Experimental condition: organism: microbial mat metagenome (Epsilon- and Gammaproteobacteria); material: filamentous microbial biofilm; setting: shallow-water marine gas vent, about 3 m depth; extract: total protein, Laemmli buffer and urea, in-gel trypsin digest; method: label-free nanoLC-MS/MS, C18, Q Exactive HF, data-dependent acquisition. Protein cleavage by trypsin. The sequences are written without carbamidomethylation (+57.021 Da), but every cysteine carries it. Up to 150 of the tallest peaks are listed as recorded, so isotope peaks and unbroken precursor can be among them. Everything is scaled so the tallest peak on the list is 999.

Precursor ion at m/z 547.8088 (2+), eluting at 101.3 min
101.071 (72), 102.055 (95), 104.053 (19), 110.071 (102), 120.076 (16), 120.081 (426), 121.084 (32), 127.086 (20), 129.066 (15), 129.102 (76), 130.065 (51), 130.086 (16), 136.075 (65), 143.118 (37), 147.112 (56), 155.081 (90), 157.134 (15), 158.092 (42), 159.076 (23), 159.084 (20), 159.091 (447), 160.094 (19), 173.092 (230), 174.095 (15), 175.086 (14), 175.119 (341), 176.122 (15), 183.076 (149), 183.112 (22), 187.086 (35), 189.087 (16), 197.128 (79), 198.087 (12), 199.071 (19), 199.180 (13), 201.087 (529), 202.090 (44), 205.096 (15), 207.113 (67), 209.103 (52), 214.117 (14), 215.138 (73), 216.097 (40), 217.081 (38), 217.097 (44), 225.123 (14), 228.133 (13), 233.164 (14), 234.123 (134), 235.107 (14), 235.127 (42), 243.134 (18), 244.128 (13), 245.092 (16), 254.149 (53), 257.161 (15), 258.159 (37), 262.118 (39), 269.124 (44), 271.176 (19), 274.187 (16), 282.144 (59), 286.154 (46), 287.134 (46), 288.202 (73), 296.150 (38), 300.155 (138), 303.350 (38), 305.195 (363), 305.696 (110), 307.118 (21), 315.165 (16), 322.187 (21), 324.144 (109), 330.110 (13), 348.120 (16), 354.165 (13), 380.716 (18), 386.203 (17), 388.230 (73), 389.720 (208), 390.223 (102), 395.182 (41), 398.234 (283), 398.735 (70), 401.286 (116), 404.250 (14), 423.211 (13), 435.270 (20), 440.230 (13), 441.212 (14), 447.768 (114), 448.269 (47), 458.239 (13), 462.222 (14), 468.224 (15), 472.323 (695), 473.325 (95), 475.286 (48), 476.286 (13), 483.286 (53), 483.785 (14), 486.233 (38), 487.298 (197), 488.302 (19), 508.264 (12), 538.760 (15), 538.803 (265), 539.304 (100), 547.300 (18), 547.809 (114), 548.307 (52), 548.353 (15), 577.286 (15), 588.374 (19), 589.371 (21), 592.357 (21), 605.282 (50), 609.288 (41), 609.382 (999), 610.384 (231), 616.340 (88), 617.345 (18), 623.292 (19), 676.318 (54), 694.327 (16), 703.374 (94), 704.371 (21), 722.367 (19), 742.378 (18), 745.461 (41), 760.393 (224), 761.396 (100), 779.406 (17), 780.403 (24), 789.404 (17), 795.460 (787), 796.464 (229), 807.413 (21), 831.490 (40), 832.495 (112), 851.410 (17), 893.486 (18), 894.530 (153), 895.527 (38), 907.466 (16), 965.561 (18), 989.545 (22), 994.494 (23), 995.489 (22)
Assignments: none made
Best match: not identified
Precursor neutral mass: 1093.603 Da